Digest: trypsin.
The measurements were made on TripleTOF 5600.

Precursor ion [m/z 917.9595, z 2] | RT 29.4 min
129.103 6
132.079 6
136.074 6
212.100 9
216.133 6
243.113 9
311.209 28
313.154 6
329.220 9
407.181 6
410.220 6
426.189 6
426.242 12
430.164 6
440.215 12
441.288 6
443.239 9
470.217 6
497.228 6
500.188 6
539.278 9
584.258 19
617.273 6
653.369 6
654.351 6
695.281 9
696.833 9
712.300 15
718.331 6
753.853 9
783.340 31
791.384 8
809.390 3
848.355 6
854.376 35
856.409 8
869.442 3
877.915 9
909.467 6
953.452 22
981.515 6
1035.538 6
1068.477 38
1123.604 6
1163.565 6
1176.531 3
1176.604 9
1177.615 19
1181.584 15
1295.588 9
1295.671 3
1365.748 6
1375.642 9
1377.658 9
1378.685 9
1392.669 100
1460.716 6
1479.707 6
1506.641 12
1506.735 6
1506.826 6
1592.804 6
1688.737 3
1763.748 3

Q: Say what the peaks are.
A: 584.258 = y4 | 712.300 = y5 +Q | 783.340 = y6 +A | 854.376 = y7 +A | 953.452 = y8 +V | 1068.477 = y9 +D | 1181.584 = y10 +I | 1295.588 = y11 +N | 1392.669 = y12 +P | 696.833 = y12++ | 753.853 = y13++ +N | 216.133 = b2 +SK | 329.220 = b3 +L | 654.351 = b6 +NPN | 1123.604 = b11 | 129.103 = y1-H2O | 695.281 = y5-NH3 | 1163.565 = y10-H2O | 1375.642 = y12-NH3 | 311.209 = b3-H2O | 426.242 = b4-NH3 | 1035.538 = b10-NH3 | 440.215 = int(PNID) | 539.278 = int(PNIDV) | 136.074 = Imm-Y

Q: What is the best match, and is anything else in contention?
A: SKLNPNIDVAAQNC(cam)YK [0.99]

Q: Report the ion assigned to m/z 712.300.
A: The signal at m/z 712.300 is annotated y5: the last 5 residues (QNCYK), charge 1+.

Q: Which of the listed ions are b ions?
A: b2, b3, b6 and b11.